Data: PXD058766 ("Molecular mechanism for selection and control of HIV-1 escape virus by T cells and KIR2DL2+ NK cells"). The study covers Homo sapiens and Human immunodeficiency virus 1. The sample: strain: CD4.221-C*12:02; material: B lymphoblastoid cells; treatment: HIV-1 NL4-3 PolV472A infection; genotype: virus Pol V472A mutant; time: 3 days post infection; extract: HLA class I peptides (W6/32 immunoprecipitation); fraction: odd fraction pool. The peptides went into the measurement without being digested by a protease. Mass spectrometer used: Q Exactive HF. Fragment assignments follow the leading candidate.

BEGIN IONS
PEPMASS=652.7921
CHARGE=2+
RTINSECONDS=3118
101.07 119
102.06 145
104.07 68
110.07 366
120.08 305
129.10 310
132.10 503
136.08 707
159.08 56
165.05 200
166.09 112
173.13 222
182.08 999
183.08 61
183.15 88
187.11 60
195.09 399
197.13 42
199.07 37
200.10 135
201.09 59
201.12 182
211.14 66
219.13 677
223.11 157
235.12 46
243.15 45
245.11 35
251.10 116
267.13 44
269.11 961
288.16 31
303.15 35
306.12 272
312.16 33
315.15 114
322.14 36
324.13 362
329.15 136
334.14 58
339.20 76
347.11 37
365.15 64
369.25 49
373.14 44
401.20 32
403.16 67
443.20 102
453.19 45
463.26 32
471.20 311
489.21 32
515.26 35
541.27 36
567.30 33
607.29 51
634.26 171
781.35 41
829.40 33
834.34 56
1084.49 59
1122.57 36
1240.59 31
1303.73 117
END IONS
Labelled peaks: 182.08 y1+, 269.11 y2+, 365.15 b3+, 251.10 y2-H2O+, 322.14 y3-H2O+, 834.34 b9-H2O+, 288.16 SSL internal, 101.07 immonium Q, 136.08 immonium Y
Putative peptide: NSYGAQGSSLASY - fairly high, 90%
PTMs: none | Share of listed intensity explained: 31% | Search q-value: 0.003 | Protein match: RNA-binding protein 14 (RBM14, Q96PK6) | Organism: Homo sapiens